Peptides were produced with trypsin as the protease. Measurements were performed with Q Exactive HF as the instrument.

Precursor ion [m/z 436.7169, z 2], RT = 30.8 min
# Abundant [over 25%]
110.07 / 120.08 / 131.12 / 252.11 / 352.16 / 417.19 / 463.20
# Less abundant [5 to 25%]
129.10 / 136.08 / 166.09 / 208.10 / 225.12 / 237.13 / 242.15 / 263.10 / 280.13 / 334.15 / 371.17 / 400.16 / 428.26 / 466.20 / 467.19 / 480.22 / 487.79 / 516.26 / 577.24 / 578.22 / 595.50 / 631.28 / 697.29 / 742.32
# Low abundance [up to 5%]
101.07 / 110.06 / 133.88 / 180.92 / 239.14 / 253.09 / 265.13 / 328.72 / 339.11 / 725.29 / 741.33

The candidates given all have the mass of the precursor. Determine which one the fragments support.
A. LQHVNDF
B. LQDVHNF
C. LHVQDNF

Choice B (LQDVHNF). Looking at matched b and y ions, we get 3 for A, 6 for B and 2 for C.

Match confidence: very strong
Fragment ions: imm H (110.07), y3 (417.19), imm F (120.08), DVH internal (352.16), HN internal (252.11), b2 (242.15), y5 (631.28), VH internal (237.13), y6-NH3 (742.32), DVHN internal (466.20), b2-NH3 (225.12), y1 (166.09), y2 (280.13), y4 (516.26), y3-NH3 (400.16), y2-NH3 (263.10), y6-H2O^2+ (371.17), y6-H2O (741.33), imm Q (101.07)